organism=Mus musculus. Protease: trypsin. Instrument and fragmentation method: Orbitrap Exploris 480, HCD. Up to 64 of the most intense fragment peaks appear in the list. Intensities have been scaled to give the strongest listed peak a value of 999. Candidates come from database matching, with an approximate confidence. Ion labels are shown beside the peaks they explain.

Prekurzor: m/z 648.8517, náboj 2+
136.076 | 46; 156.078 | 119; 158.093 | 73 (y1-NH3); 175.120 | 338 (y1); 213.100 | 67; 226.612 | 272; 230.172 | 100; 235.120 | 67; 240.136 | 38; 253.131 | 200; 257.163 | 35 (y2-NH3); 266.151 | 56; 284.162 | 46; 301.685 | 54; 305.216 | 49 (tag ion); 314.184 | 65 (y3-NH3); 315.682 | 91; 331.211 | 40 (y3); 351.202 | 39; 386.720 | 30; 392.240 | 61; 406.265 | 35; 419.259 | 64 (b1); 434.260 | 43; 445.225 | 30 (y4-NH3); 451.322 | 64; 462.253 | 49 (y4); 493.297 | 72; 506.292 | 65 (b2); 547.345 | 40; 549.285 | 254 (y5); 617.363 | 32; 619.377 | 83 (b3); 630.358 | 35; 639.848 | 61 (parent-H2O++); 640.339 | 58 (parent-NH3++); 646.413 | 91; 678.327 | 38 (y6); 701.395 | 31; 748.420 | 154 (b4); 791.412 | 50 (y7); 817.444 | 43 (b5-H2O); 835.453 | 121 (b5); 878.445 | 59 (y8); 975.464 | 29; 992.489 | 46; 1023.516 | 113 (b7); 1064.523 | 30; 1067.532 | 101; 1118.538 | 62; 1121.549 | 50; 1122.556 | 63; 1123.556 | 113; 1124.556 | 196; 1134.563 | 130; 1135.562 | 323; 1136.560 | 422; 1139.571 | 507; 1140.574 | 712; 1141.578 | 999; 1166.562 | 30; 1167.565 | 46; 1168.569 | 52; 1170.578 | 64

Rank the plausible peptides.
[+304.2071]-NSLESMGVR
Conf.: 99%
Not ruled out: n/a

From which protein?
Proteasome adapter and scaffold protein ECM29 (Ecpas, Q6PDI5), residues 1660 to 1668.

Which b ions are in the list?
b1, b2, b3, b4, b5 and b7.

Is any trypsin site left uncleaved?
No site was missed.